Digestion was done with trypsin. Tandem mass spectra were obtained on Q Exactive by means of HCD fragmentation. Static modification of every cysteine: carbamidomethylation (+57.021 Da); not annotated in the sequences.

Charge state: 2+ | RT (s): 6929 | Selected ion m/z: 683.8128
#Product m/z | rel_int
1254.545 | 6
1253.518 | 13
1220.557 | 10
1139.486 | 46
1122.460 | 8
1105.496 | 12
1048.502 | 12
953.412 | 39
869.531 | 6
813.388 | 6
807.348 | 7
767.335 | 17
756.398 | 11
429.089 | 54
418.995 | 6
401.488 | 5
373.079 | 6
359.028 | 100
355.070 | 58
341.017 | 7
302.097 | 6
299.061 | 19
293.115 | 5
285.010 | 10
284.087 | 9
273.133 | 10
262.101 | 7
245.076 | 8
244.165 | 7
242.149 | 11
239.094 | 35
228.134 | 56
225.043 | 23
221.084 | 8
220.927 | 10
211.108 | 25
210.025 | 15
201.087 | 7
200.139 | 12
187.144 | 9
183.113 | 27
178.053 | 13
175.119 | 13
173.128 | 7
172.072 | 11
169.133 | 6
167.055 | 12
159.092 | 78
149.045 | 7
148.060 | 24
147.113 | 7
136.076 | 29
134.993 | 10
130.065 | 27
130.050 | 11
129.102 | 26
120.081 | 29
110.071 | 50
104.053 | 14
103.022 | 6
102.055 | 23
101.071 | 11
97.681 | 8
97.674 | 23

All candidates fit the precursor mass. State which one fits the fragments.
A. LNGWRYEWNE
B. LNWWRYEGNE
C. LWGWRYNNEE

The answer is LNWWRYEGNE, option B. Ion types: b and y; matched: 5 for A, 9 for B and 2 for C.

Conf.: confident, 99%
Peak annotations:
ion	m/z
imm E	102.06
y1-H2O	130.05
imm Y	136.08
y1	148.06
imm W	159.09
a2	200.14
b2-NH3	211.11
b2	228.13
y2-NH3	245.08
y2	262.10
y3-NH3	302.10
b5	756.40
y6	767.34
y7	953.41
b7	1048.50
y8-NH3	1122.46
y8	1139.49
y9	1253.52